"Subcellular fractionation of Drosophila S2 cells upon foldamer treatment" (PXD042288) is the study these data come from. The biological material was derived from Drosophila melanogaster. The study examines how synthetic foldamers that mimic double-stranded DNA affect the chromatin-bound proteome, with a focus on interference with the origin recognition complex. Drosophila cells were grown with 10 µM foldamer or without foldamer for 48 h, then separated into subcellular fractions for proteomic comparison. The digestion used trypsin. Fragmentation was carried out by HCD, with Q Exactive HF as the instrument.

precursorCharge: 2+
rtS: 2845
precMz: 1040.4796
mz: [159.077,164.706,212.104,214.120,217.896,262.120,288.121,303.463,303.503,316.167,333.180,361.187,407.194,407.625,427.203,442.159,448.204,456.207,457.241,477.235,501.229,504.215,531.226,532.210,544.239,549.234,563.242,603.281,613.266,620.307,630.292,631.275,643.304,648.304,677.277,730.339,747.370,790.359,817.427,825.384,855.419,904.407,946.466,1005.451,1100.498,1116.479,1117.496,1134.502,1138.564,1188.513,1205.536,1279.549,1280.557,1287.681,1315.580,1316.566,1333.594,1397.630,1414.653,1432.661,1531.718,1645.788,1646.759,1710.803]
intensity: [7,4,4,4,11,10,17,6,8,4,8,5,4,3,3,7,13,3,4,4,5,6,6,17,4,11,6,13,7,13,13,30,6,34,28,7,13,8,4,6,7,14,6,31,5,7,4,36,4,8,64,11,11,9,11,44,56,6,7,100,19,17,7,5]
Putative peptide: TGEFNVVQAETNINDDGEK
Certainty: 0.99
Modifications: none
Molecular formula: C86H134N24O36
Error: +2.6 ppm
Explained intensity: 80%
From protein: GEO09167p1 (Nph, Q9VAC4)
Taxon: Drosophila melanogaster
Ions assigned: 333.180 = y3 +GEK, 448.204 = y4 +D, 563.242 = y5 +D, 677.277 = y6 +N, 790.359 = y7 +I, 904.407 = y8 +N, 1005.451 = y9 +T, 1134.502 = y10 +E, 1205.536 = y11 +A, 603.281 = y11++, 1333.594 = y12 +Q, 1432.661 = y13 +V, 1531.718 = y14 +V, 1645.788 = y15 +N, 159.077 = b2 +TG, 288.121 = b3 +E, 549.234 = b5 +FN, 648.304 = b6 +V, 747.370 = b7 +V, 946.466 = b9 +QA, 1116.479 = y10-H2O, 1188.513 = y11-NH3, 1315.580 = y12-H2O, 1316.566 = y12-NH3, 1414.653 = y13-H2O, 531.226 = b5-H2O, 532.210 = b5-NH3, 630.292 = b6-H2O, 631.275 = b6-NH3, 730.339 = b7-NH3, 620.307 = a6, 214.120 = NV internal, 262.120 = FN internal, 361.187 = FNV internal